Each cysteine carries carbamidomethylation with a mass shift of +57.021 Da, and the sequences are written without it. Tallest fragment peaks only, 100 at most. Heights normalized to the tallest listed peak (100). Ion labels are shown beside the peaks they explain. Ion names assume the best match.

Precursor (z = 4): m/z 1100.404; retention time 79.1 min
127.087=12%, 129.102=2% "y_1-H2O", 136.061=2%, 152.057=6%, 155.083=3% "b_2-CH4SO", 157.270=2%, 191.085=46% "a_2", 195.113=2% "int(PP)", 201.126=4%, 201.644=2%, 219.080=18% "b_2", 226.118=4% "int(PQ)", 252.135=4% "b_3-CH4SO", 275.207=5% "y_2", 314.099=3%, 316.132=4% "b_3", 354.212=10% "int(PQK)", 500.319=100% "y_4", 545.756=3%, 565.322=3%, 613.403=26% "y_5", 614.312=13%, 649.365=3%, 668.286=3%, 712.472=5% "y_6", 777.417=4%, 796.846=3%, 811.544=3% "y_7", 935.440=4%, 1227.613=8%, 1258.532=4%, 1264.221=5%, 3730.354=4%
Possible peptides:
1. M(+15.99)APPPKEVEEDS(+79.97)EDEEMS(+79.97)EDEEDDS(+79.97)S(+79.97)GEEVVIPQKK	tentative, 40%

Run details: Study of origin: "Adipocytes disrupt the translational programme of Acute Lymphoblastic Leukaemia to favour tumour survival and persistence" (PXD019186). The biological material was derived from Homo sapiens. Sample conditions: strain: Nalm-6; material: leukaemia cells isolated from co-culture; health: acute lymphoblastic leukaemia; medium: RPMI 1640 with 10% FBS; extract: phosphopeptides (TiO2 enrichment). Digested with trypsin. Source instrument: Q Exactive.